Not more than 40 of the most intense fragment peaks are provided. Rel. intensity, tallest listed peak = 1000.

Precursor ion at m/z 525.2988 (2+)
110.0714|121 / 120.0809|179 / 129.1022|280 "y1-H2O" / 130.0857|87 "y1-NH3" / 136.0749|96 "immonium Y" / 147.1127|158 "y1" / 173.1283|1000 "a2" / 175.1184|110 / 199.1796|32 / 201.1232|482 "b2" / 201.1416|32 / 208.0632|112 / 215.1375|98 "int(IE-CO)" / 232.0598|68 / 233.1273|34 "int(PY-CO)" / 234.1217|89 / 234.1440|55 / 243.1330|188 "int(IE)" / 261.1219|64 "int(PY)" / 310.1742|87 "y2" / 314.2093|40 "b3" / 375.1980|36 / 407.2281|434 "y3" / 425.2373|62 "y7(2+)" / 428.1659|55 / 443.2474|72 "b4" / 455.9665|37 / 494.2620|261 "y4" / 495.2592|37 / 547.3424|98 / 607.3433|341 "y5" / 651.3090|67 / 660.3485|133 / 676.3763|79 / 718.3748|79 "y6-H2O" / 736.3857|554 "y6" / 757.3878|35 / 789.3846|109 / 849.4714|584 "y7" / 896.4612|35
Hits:
- SLIEISPYK (prob. 99%)
Modified residues: none; Molecular formula: C49H80N10O15; Calculated mass: 1048.5805 Da; Precursor mass error: +2.5 ppm; Share of listed intensity explained: 77%; Protein: Ethanolamine-phosphate phospho-lyase (ETNPPL, Q8TBG4); Protein's organism: Homo sapiens; Neutral mass: 1048.583 Da; Residues the ladder does not order: S1-L2

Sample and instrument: Organism(s): Homo sapiens. The method of fragmentation was HCD.